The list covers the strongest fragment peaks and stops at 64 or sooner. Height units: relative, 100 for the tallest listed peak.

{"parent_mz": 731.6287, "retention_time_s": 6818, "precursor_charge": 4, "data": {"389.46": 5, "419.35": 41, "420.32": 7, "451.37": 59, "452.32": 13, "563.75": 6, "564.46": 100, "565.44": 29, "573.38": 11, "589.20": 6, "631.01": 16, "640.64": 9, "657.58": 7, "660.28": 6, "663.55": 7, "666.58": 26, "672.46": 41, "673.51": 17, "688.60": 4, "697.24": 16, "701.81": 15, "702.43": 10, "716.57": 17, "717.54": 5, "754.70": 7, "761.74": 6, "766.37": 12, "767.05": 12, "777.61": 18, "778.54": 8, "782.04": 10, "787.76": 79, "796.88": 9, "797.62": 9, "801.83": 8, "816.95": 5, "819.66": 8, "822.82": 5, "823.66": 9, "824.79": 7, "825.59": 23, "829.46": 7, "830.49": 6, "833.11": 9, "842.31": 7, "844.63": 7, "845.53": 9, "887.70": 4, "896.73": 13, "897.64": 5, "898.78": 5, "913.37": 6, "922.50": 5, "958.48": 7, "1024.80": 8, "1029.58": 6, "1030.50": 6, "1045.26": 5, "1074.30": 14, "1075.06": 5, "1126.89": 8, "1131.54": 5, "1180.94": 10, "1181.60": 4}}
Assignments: 451.37 = y1 +K[+304.2071], 564.46 = y2 +L, 663.55 = y3 +V, 777.61 = y4 +N, 389.46 = y4++, 640.64 = y8++, 697.24 = y9++ +L, 796.88 = y11++ +AE, 419.35 = b1 +[+304.2071]-N, 573.38 = b3 +PG, 672.46 = b4 +V, 844.63 = b6 +GN[+0.9840], 1131.54 = b9 +GDD, 631.01 = b10++ +E, 666.58 = b11++ +A, 701.81 = b12++ +A, 766.37 = b13++ +E, 896.73 = b15++ +LM[+15.9949], 1074.30 = b18++ +QQV, 1180.94 = b20++ +NV, 420.32 = b1 isotope, 452.32 = y1 isotope, 565.44 = y2 isotope, 673.51 = b4 isotope, 778.54 = y4 isotope
Putative peptide: [+304.2071]-NPGVGN[+0.9840]GDDEAAELM[+15.9949]QQVNVLK[+304.2071] (80%) or [+304.2071]-N[+0.9840]PGVGNGDDEAAELM[+15.9949]QQVNVLK[+304.2071] (5%)
Source protein: Microtubule-associated protein RP/EB family member 1 (MAPRE1, Q15691); Location: 183-204; Protein's organism: Homo sapiens; Measured neutral mass: 2922.486 Da

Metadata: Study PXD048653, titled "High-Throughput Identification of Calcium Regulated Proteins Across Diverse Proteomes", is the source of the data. Source organism: Homo sapiens. The sample: strain: HEK293T; material: cell lysate, soluble fraction after heating; treatment: thermal gradient 42-62 °C (PISA); fraction: 2. Proteins were proteolysed with trypsin. MS instrument: Orbitrap Eclipse | fragmentation: CID. Expect fragment mass errors of up to 0.5 m/z.